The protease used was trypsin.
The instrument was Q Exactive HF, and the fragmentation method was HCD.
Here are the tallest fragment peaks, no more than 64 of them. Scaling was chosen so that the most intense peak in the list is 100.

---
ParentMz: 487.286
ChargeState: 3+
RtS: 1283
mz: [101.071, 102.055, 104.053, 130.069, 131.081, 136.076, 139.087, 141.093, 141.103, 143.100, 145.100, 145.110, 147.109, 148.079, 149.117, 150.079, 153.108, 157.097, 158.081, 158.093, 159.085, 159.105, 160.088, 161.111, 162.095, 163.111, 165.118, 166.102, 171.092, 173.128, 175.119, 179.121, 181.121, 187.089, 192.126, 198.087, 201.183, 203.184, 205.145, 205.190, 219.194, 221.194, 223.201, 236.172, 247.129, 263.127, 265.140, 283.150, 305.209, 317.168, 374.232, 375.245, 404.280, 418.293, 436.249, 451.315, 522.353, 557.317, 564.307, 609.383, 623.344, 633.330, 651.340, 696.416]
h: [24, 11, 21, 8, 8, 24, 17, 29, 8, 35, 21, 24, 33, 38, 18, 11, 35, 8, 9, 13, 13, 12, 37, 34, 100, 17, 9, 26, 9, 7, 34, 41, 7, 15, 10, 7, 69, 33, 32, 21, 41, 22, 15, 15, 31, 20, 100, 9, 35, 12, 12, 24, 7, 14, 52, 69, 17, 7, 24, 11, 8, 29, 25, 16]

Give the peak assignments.
451.315	y1
436.249	b1
305.209	intact tag
633.330	b3-H2O
651.340	b3
564.307	b2
101.071	imm(Q)
104.053	imm(M)
522.353	y2
696.416	y4
609.383	y3
623.344	a3

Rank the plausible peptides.
[+304.2054]-MQSLSSAK[+304.2054]
Reliability: 0.99